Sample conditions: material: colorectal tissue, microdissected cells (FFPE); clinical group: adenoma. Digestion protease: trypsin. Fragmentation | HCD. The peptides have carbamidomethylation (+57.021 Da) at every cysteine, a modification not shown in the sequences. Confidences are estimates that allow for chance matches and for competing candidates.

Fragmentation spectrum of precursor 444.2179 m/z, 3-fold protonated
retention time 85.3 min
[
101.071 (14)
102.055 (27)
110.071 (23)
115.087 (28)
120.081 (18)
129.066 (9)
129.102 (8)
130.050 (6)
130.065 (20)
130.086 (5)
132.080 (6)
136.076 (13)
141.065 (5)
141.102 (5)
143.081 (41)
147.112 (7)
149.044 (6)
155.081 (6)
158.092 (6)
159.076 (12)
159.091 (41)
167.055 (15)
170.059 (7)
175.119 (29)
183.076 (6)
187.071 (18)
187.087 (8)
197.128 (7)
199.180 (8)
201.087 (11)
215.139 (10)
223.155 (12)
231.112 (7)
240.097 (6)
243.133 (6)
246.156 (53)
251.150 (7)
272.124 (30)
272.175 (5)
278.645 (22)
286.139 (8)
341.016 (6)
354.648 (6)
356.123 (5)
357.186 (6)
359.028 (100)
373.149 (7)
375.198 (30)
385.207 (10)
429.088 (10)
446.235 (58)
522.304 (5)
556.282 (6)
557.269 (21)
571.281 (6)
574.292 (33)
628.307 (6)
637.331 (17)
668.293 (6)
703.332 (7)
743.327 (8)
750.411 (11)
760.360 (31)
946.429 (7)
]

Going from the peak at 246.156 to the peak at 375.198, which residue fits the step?
The observed gap, 129.042, agrees with the residue mass of glutamate (E), 129.043.

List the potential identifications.
AAELWGEQAEAR 0.99

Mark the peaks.
101.071 is immonium Q, 102.055 is immonium E, 115.087 is a2, 143.081 is b2, 158.092 is y1-NH3, 159.076 is int. GE-CO, 159.091 is immonium W, 175.119 is y1, 183.076 is int. AE-H2O, 187.071 is int. GE, 201.087 is int. AE, 215.139 is int. EL-CO, 243.133 is int. EL, 246.156 is y2, 272.124 is b3, 278.645 is y5-H2O++, 357.186 is y3-H2O, 373.149 is int. WGE, 375.198 is y3, 385.207 is b4, 446.235 is y4, 556.282 is y5-H2O, 557.269 is y5-NH3, 571.281 is b5, 574.292 is y5, 628.307 is b6, 703.332 is y6, 743.327 is y7-NH3, 760.360 is y7, 946.429 is y8

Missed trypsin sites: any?
None were missed.

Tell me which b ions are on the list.
b2, b3, b4, b5 and b6.

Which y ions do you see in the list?
y1, y2, y3, y4, y5, y6, y7 and y8.